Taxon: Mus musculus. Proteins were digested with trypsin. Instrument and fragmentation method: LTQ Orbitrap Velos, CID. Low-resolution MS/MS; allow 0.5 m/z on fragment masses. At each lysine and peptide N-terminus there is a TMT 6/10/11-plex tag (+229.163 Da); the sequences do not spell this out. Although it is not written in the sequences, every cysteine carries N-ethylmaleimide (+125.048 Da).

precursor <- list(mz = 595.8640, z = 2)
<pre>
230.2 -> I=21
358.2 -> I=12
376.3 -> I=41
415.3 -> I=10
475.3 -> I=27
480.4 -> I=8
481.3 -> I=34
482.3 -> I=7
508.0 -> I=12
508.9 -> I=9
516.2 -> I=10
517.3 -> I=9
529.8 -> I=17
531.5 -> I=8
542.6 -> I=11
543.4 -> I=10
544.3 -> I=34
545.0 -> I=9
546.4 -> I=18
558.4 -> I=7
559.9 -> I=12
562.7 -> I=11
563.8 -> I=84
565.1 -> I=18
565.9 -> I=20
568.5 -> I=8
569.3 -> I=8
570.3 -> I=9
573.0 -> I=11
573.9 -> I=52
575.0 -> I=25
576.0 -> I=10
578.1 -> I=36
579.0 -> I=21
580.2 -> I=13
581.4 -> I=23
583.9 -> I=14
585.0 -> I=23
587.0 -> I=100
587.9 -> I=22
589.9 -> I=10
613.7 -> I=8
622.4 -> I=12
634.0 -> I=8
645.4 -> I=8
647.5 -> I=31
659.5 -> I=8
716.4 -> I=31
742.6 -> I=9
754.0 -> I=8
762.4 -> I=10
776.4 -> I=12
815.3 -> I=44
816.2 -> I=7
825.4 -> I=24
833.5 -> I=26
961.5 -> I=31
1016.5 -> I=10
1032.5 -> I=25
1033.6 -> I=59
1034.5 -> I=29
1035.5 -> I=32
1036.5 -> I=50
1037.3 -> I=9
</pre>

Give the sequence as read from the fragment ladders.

Precursor (2+) at m/z 595.8640: neutral mass 1189.713 Da.

Start at 19.018 (water plus a proton) and follow the y series from the C-terminus:
y1 376.3: +357.3 = K(+229.16)
y2 475.3: +99.0 = V
y3 546.4: +71.1 = A
y4 647.5: +101.1 = T
y5 776.4: +128.9 = E
Delta mass, final y ion to intact peptide (MH+): 414.3 = perhaps A + N, or G + Q, after taking off the terminal +229.16 (order unknown)

b series, read from the N-terminus, beginning at a proton (1.007):
b2 415.3: +414.3 = perhaps A + N, or G + Q, after taking off the terminal +229.16 (order unknown)
b3 544.3: +129.0 = E
b4 645.4: +101.1 = T
b5 716.4: +71.0 = A
b6 815.3: +98.9 = V
Taking water and the last b ion from MH+ leaves 357.4 = K(+229.16)

Result: <414.3>ETAVK, incomplete where a mass is shown.

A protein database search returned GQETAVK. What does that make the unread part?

414.3 Da is [TMT6plex]-GQ, whose residues add up to 414.243.
Peptide mass: 1189.707 Da (calculated).

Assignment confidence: 0.95
Peak identities:
358.2	y1-H2O
376.3	y1
415.3	b2
475.3	y2
516.2	a3
544.3	b3
546.4	y3
587.0	parent-H2O++
645.4	b4
647.5	y4
716.4	b5
776.4	y5
815.3	b6
816.2	b6 13C